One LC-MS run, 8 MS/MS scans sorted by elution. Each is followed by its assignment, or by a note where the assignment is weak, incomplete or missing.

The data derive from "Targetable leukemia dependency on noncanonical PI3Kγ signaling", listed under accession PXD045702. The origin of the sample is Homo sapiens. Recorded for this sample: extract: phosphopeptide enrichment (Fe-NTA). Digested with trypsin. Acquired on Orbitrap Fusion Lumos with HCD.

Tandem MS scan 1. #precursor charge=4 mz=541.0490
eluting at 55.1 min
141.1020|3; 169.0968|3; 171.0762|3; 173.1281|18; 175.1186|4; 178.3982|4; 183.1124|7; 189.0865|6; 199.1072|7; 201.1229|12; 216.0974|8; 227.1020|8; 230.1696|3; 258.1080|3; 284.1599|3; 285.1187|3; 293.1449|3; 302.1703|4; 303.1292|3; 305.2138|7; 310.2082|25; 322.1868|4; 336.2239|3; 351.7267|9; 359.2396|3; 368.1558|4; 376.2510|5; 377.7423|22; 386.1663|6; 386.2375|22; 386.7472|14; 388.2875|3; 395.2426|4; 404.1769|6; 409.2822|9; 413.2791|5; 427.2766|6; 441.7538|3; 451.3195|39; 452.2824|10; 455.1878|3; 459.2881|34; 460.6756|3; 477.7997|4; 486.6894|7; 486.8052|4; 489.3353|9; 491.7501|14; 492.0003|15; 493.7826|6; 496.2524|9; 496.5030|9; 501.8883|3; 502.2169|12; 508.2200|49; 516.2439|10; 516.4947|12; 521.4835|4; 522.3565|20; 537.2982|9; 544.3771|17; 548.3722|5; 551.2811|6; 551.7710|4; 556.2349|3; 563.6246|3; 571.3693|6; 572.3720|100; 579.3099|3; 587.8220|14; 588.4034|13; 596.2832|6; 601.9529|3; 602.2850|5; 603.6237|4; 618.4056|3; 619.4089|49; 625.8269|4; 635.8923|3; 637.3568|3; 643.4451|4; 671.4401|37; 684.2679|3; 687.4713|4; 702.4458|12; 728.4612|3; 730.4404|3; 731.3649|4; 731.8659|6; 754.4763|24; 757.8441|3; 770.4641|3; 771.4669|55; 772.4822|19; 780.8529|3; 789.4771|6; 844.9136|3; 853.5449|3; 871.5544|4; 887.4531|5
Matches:
1) (+304.21)-PGLVTVTSSQST(+79.97)PAK(+304.21) (fairly confident, 95%)
Formula: C79[13C]14H160N19[15N]4O32P | Protein match: Denticleless protein homolog (DTL, Q9NZJ0) | Position in protein: 418-432 | Observed mass: 2160.167 Da
What each peak is:
mz,ion
451.3195,y1
522.3565,y2
619.4089,y3
310.2082,y3(2+)
887.4531,y5
551.7710,y7(2+)
459.2881,b2
572.3720,b3
671.4401,b4
772.4822,b5
871.5544,b6
702.4458,y4-H3PO4
351.7267,y4-H3PO4(2+)
789.4771,y5-H3PO4
395.2426,y5-H3PO4(2+)
754.4763,b5-H2O
853.5449,b6-H2O
544.3771,a3
643.4451,a4
141.1020,PA-CO internal
169.0968,PA internal
171.0762,TS-H2O internal
173.1281,VT-CO internal
183.1124,VT-H2O internal
189.0865,TS internal
201.1229,VT internal
216.0974,SQ internal
284.1599,TVT-H2O internal
285.1187,SSQ-H2O internal
302.1703,TVT internal
303.1292,SSQ internal
404.1769,TSSQ internal
305.2138,cleaved tag

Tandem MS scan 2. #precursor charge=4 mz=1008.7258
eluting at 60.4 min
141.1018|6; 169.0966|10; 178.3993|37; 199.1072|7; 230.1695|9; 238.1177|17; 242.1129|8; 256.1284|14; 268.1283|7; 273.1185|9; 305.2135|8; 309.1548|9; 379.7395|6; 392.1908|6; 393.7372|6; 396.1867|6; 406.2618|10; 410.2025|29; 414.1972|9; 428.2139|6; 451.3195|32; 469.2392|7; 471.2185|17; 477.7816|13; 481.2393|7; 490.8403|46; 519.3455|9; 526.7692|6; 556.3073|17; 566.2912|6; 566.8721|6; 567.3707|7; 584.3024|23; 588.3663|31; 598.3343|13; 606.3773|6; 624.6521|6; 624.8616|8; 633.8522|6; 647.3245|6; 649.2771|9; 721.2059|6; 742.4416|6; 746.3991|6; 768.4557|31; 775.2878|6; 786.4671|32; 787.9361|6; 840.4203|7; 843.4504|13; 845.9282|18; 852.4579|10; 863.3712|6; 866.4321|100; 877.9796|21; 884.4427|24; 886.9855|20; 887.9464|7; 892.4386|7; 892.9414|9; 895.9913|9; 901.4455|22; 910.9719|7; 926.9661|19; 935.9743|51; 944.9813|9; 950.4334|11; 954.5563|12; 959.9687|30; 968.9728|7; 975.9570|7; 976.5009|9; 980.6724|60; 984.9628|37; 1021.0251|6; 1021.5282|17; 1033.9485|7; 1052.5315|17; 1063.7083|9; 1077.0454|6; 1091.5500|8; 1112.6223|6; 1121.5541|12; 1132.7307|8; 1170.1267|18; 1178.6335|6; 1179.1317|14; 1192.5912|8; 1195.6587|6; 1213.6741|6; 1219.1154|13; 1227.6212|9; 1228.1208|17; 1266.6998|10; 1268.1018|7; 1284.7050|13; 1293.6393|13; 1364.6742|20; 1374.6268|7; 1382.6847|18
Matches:
1) (+304.21)-TLS(+79.97)PTPASATAPTSQGIPT(+79.97)S(+79.97)DEES(+79.97)TPK(+304.21)K(+304.21) (tentative, 45%)
2) (+304.21)-TLSPT(+79.97)PASATAPTSQGIPT(+79.97)S(+79.97)DEEST(+79.97)PK(+304.21)K(+304.21) (doubtful, 35%)
Observed mass: 4030.874 Da
What each peak is for the leading candidate:
mz,ion
451.3195,y1
980.6724,y3
490.8403,y3(2+)
624.8616,y5(2+)
1033.9485,y11(2+)
406.2618,b1
519.3455,b2
884.4427,b5
1052.5315,b7
1382.6847,b11
1063.7083,y4-H2O
845.9282,y9-H3PO4(2+)
984.9628,y11-H3PO4(2+)
588.3663,b3-H3PO4
786.4671,b5-H3PO4
866.4321,b5-H2O
954.5563,b7-H3PO4
1121.5541,b8-H2O
1112.6223,b9-H3PO4
1192.5912,b9-H2O
1213.6741,b10-H3PO4
1293.6393,b10-H2O
1284.7050,b11-H3PO4
1364.6742,b11-H2O
238.1177,PAS-H2O internal
256.1284,PAS internal
273.1185,SQG internal
414.1972,PTSQ internal
428.2139,PASAT internal
471.2185,PTSQG internal
584.3024,PTSQGI internal
305.2135,cleaved tag

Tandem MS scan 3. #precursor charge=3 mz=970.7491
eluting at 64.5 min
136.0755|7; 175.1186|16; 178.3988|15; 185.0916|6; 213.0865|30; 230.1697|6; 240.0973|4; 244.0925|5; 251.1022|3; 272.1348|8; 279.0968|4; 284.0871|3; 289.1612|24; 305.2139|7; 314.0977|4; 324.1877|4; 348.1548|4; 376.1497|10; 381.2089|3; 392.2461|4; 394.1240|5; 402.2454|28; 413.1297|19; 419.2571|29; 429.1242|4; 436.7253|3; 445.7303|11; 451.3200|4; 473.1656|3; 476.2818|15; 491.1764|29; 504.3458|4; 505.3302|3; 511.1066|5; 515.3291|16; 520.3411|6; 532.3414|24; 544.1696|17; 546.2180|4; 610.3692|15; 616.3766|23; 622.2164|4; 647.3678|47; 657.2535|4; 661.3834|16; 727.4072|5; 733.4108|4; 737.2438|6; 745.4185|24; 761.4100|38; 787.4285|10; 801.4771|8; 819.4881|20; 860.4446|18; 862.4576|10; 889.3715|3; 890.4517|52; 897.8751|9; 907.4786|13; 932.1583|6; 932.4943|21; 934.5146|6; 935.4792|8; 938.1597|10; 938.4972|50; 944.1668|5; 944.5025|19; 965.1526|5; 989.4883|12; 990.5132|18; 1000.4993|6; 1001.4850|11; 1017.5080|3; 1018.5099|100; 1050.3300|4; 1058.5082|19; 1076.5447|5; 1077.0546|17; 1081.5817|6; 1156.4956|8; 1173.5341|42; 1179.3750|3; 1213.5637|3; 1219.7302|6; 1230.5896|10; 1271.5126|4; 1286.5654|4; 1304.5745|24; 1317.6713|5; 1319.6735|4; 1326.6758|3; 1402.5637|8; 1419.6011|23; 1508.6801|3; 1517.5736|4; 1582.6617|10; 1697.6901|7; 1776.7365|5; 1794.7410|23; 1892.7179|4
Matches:
1) (+304.21)-NLDNEQPDYDMDS(+79.97)EDETLLNR (confident, 99%)
Formula: C110[13C]7H182N29[15N]2O51PS | Protein match: Enhancer of polycomb homolog 2 (EPC2, Q52LR7) | Position in protein: 107-127 | Observed mass: 2909.225 Da
What each peak is:
mz,ion
175.1186,y1
289.1612,y2
402.2454,y3
515.3291,y4
616.3766,y5
745.4185,y6
860.4446,y7
989.4883,y8
1156.4956,y9
1271.5126,y10
1402.5637,y11
1517.5736,y12
1892.7179,y15
419.2571,b1
532.3414,b2
647.3678,b3
761.4100,b4
890.4517,b5
1018.5099,b6
1230.5896,b8
1508.6801,b10
272.1348,y2-NH3
727.4072,y6-H2O
1058.5082,y9-H3PO4
1173.5341,y10-H3PO4
1304.5745,y11-H3PO4
1419.6011,y12-H3PO4
1582.6617,y13-H3PO4
1697.6901,y14-H3PO4
1794.7410,y15-H3PO4
897.8751,y15-H3PO4(2+)
1000.4993,b6-H2O
1001.4850,b6-NH3
1213.5637,b8-NH3
504.3458,a2
733.4108,a4
862.4576,a5
990.5132,a6
185.0916,PD-CO internal
213.0865,PD internal
244.0925,NE internal
251.1022,DY-CO internal
279.0968,DY internal
376.1497,PDY internal
394.1240,DYD internal
491.1764,PDYD internal
622.2164,PDYDM internal
737.2438,PDYDMD internal
136.0755,immonium Y
305.2139,cleaved tag

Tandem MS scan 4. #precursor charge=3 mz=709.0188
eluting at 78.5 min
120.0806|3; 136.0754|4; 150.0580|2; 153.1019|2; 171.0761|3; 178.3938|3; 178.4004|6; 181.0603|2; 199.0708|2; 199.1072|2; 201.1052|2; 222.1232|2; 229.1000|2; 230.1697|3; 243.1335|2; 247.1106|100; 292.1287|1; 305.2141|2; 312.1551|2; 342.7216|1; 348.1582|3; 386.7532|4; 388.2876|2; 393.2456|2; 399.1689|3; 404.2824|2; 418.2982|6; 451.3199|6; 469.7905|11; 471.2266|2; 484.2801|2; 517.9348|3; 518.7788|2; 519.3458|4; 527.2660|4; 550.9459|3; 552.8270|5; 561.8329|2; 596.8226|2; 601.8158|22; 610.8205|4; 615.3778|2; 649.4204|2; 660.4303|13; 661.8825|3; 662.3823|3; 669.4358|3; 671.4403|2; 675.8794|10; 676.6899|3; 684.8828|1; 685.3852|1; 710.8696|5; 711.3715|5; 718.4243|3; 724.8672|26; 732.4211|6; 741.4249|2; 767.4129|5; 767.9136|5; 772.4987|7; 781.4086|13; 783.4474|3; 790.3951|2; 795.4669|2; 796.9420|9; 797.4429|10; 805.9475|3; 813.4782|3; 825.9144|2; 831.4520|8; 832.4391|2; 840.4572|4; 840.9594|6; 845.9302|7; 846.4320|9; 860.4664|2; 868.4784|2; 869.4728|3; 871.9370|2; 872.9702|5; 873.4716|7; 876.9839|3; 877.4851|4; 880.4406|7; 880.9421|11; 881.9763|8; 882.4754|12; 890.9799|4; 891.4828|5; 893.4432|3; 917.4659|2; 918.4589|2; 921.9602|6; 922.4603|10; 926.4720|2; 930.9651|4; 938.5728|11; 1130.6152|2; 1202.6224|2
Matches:
1) (+304.21)-LTPRPS(+79.97)PSPMIESTPM (confident, 99%)
Formula: C83[13C]7H151N20[15N]2O30PS2 | Protein match: Transcription elongation factor SPT6 (SUPT6H, Q7KZ85) | Position in protein: 1696-1711 | Observed mass: 2124.035 Da
What each peak is:
mz,ion
150.0580,y1
247.1106,y2
348.1582,y3
418.2982,b1
519.3458,b2
772.4987,b4
386.7532,b4(2+)
518.7788,b6(2+)
610.8205,b8(2+)
724.8672,b10(2+)
781.4086,b11(2+)
845.9302,b12(2+)
229.1000,y2-H2O
938.5728,b6-H3PO4
469.7905,b6-H3PO4(2+)
1202.6224,b8-H2O
561.8329,b8-H3PO4(2+)
601.8158,b8-H2O(2+)
675.8794,b10-H3PO4(2+)
732.4211,b11-H3PO4(2+)
796.9420,b12-H3PO4(2+)
840.4572,b13-H3PO4(2+)
880.4406,b13-H2O(2+)
890.9799,b14-H3PO4(2+)
930.9651,b14-H2O(2+)
199.1072,TP internal
243.1335,IE internal
471.2266,PMIE internal
305.2141,cleaved tag
797.4429,b12-H3PO4(2+) iso1
840.9594,b13-H3PO4(2+) iso1
846.4320,b12(2+) iso1
880.9421,b13-H2O(2+) iso1
891.4828,b14-H3PO4(2+) iso1

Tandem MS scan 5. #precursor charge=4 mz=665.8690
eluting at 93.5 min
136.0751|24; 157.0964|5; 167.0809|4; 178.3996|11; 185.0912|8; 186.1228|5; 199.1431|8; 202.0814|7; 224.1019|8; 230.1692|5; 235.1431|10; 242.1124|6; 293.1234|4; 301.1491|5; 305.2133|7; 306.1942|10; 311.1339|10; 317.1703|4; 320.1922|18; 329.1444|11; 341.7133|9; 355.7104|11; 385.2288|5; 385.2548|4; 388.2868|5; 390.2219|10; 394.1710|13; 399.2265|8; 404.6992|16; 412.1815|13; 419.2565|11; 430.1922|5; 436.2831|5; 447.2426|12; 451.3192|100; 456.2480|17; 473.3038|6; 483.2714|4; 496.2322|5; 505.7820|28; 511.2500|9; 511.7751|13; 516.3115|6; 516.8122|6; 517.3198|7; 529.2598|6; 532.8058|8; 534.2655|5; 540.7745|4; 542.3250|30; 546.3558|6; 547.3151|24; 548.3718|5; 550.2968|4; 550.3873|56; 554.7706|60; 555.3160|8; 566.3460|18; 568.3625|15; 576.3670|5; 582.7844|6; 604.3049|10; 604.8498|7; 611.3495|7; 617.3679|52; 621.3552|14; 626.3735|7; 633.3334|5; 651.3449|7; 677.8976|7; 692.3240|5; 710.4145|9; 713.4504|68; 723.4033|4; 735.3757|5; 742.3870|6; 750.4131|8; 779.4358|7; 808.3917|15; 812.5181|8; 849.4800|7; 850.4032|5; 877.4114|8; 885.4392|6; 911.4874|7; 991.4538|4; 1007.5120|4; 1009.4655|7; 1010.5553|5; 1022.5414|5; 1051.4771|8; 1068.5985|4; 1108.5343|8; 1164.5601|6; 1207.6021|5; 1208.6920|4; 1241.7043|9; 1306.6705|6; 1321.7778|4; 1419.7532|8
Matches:
1) (+304.21)-PAS(+79.97)PASNVVVLPSGSTVYVK(+304.21) (confident, 99%)
Formula: C105[13C]14H197N24[15N]4O37P | Protein match: BRCA2-interacting transcriptional repressor EMSY (EMSY, Q7Z589) | Position in protein: 171-190 | Observed mass: 2659.447 Da
What each peak is:
mz,ion
451.3192,y1
550.3873,y2
713.4504,y3
812.5181,y4
1241.7043,y9
621.3552,y9(2+)
677.8976,y10(2+)
473.3038,b2
808.3917,b5
1009.4655,b7
1108.5343,b8
1207.6021,b9
1306.6705,b10
1419.7532,b11
542.3250,b3-H3PO4
710.4145,b5-H3PO4
877.4114,b6-H2O
911.4874,b7-H3PO4
991.4538,b7-H2O
1010.5553,b8-H3PO4
1208.6920,b10-H3PO4
1321.7778,b11-H3PO4
224.1019,PSG-H2O internal
242.1124,PSG internal
301.1491,SNV internal
329.1444,PSGS internal
430.1922,PSGST internal
529.2598,PSGSTV internal
136.0751,immonium Y
305.2133,cleaved tag

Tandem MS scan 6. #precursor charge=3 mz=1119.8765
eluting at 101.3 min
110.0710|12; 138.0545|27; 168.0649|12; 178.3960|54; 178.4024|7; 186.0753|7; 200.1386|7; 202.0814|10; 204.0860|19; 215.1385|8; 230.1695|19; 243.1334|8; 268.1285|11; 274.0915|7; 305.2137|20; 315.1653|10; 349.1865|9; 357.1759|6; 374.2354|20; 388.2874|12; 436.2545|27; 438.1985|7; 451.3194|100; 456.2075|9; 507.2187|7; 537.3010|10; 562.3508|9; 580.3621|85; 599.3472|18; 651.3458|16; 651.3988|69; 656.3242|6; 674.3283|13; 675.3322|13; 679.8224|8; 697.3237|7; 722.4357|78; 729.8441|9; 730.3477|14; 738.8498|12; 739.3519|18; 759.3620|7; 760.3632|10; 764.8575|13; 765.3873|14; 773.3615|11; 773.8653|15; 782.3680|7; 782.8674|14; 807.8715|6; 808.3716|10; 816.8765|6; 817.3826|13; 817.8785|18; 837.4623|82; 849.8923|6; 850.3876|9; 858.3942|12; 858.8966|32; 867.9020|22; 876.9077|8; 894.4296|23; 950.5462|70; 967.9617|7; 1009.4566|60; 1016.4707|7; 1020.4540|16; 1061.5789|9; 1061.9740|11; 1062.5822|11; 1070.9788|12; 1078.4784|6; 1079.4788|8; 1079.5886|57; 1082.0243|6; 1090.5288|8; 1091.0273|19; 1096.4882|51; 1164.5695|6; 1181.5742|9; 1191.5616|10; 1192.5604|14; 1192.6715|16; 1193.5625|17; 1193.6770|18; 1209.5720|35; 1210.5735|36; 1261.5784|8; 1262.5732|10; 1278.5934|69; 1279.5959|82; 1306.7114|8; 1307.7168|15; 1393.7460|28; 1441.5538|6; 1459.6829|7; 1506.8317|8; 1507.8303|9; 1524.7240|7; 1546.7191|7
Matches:
1) (+304.21)-MTNNEDSLS(+79.97)PTSSTLSNLELDAAEK(+304.21) selected as M+2 (fairly confident, 85%)
2) (+304.21)-MTNNEDSLSPT(+79.97)SSTLSNLELDAAEK(+304.21) selected as M+2 (doubtful, 5%)
Formula: C124[13C]14H230N31[15N]4O56PS | Protein match: Myocardin-related transcription factor B (MRTFB, Q9ULH7) | Position in protein: 535-559 | Observed mass: 3356.608 Da (M+2 peak)
What each peak is for the leading candidate:
mz,ion
451.3194,y1
580.3621,y2
651.3988,y3
722.4357,y4
837.4623,y5
950.5462,y6
1079.5886,y7
1192.6715,y8
1306.7114,y9
1393.7460,y10
1506.8317,y11
436.2545,b1
537.3010,b2
651.3458,b3
765.3873,b4
894.4296,b5
1009.4566,b6
1096.4882,b7
1209.5720,b8
562.3508,y2-H2O
1061.5789,y7-H2O
1078.4784,b7-H2O
1191.5616,b8-H2O
1278.5934,b9-H3PO4
1181.5742,a8
202.0814,SN internal
215.1385,TL internal
243.1334,LE internal
315.1653,LSN internal
357.1759,NLE internal
305.2137,cleaved tag
1062.5822,y7-H2O iso1
1079.4788,b7-H2O iso1
1192.5604,b8-H2O iso1
1193.5625,b8-H2O iso2
1193.6770,y8 iso1
1210.5735,b8 iso1
1279.5959,b9-H3PO4 iso1
1307.7168,y9 iso1
1507.8303,y11 iso1

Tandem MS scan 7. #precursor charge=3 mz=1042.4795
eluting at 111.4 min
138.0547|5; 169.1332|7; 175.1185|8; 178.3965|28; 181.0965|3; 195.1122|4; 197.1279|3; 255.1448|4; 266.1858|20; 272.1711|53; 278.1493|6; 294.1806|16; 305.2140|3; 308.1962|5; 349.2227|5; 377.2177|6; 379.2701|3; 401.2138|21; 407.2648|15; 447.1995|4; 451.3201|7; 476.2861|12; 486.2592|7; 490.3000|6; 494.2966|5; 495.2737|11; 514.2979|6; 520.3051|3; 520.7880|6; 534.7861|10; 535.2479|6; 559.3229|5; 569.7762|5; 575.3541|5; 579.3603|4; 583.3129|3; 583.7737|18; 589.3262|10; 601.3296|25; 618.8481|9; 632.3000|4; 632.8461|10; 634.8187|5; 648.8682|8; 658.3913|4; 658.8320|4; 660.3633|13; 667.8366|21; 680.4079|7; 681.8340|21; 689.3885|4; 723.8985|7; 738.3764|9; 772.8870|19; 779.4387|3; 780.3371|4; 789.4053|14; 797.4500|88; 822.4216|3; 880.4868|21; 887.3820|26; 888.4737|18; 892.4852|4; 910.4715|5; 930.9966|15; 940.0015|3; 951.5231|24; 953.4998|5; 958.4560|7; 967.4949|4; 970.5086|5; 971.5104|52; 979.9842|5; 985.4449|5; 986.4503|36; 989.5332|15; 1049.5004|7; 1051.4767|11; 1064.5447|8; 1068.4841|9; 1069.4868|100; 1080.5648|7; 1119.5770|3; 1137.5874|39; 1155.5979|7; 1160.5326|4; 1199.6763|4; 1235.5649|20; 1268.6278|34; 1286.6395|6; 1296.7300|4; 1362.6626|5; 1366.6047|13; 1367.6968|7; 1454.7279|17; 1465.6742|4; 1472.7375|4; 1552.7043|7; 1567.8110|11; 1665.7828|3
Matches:
1) (+304.21)-TNS(+79.97)AEVT(+79.97)PPVLSVMGEAT(+79.97)PVSIEPR (fairly confident, 90%)
2) (+304.21)-T(+79.97)NSAEVT(+79.97)PPVLSVMGEAT(+79.97)PVSIEPR (doubtful, 5%)
Formula: C119[13C]7H213N30[15N]2O51P3S | Protein match: Mitotic deacetylase-associated SANT domain protein (MIDEAS, Q6PJG2) | Position in protein: 698-722 | Observed mass: 3124.417 Da
What each peak is for the leading candidate:
mz,ion
175.1185,y1
272.1711,y2
401.2138,y3
514.2979,y4
601.3296,y5
797.4500,y7
1049.5004,y9
1235.5649,y11
1366.6047,y12
1465.6742,y13
1552.7043,y14
1665.7828,y15
979.9842,y18(2+)
520.3051,b2
887.3820,b5
986.4503,b6
255.1448,y2-NH3
583.3129,y5-H2O
779.4387,y7-H2O
880.4868,y8-H3PO4
951.5231,y9-H3PO4
1080.5648,y10-H3PO4
1160.5326,y10-H2O
1137.5874,y11-H3PO4
1268.6278,y12-H3PO4
634.8187,y12-H3PO4(2+)
1367.6968,y13-H3PO4
1454.7279,y14-H3PO4
1567.8110,y15-H3PO4
930.9966,y18-H3PO4(2+)
589.3262,b3-H3PO4
660.3633,b4-H3PO4
789.4053,b5-H3PO4
888.4737,b6-H3PO4
1069.4868,b7-H3PO4
1362.6626,b10-H3PO4
958.4560,a6
169.1332,PV-CO internal
195.1122,PP internal
197.1279,PV internal
294.1806,PPV internal
407.2648,PPVL internal
494.2966,PPVLS internal
305.2140,cleaved tag

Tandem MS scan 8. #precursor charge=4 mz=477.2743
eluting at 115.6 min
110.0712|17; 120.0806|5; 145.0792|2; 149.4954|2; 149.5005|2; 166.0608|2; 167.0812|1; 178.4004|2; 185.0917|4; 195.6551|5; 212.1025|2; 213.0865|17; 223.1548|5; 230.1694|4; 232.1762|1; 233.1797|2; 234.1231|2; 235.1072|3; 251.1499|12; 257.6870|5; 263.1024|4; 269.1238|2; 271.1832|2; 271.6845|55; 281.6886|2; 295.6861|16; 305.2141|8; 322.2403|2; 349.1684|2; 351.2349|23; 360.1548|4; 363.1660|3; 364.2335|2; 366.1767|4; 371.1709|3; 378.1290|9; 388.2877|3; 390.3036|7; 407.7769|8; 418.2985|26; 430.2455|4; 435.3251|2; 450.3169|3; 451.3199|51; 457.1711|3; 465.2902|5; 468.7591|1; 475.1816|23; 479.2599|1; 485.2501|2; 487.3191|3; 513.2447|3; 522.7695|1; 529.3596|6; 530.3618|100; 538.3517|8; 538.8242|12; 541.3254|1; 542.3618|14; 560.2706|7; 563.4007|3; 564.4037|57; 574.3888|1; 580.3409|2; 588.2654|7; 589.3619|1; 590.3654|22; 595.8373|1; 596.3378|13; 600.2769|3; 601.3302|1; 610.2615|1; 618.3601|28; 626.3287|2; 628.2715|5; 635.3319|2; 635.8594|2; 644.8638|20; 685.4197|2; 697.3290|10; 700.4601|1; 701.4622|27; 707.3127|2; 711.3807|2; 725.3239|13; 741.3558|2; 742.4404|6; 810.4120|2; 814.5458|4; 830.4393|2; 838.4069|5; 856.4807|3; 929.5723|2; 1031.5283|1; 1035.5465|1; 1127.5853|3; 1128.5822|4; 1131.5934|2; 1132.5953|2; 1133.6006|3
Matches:
1) (+304.21)-IS(-18.01)MPDFDLHLK(+304.21) (fairly confident, 90%)
Formula: C76[13C]14H142N16[15N]4O22S | Protein match: Neuroblast differentiation-associated protein AHNAK (AHNAK, Q09666) | Observed mass: 1905.068 Da
What each peak is:
mz,ion
451.3199,y1
564.4037,y2
701.4622,y3
351.2349,y3(2+)
814.5458,y4
407.7769,y4(2+)
929.5723,y5
465.2902,y5(2+)
538.8242,y6(2+)
596.3378,y7(2+)
644.8638,y8(2+)
430.2455,y8(3+)
418.2985,b1
487.3191,b2
618.3601,b3
830.4393,b5
635.8594,y8-H2O(2+)
390.3036,a1
590.3654,a3
185.0917,PD-CO internal
213.0865,PD internal
223.1548,LH-CO internal
235.1072,DF-CO internal
251.1499,LH internal
263.1024,DF internal
360.1548,PDF internal
364.2335,LHL internal
366.1767,DLH internal
378.1290,DFD internal
475.1816,PDFD internal
479.2599,DLHL internal
513.2447,FDLH internal
588.2654,PDFDL internal
725.3239,PDFDLH internal
110.0712,immonium H
120.0806,immonium F
305.2141,cleaved tag